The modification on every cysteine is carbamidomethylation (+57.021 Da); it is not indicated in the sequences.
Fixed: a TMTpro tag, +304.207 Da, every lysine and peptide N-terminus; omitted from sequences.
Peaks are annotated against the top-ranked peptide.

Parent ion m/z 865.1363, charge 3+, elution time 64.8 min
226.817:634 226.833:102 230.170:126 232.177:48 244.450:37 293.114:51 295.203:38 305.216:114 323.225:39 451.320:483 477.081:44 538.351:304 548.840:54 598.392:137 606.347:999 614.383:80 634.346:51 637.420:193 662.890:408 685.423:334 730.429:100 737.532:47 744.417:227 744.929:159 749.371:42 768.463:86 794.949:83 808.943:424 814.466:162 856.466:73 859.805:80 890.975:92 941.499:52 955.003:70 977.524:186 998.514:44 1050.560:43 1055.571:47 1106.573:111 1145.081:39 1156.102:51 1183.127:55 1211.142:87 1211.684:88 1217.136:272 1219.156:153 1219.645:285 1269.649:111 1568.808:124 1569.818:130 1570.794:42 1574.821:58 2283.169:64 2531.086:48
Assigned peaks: {"451.320": "y(1) +K", "598.392": "y(2) +F", "685.423": "y(3) +S", "814.466": "y(4) +E", "977.524": "y(5) +Y", "1106.573": "y(6) +E", "1269.649": "y(7) +Y", "749.371": "y(9) 2+ +DI", "548.840": "b(5) 2+", "1211.684": "b(6) +D", "606.347": "b(6) 2+", "662.890": "b(7) 2+ +I", "744.417": "b(8) 2+ +Y", "808.943": "b(9) 2+ +E", "955.003": "b(11) 2+ +YE", "998.514": "b(12) 2+ +S", "293.114": "int. YE", "305.216": "cleaved tag"}
Putative IDs:
#1 KNGSTDIYEYESFK - very high
Monoisotopic mass: 2592.3893 Da | Error: -0.9 ppm | Share of listed intensity explained: 50% | Bond coverage: 9 of 13 | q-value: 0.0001 | Protein match: Lipoprotein (Bd3489, Q6MHQ1) | Position in protein: 168-181 | Order not shown by the fragments: K1-T5

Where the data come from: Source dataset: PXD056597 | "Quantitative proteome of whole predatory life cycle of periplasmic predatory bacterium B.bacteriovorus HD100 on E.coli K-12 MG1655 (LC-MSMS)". The sample was prepared from Bdellovibrio bacteriovorus HD100. Proteolytic enzyme: trypsin. Recorded on Orbitrap Fusion Lumos.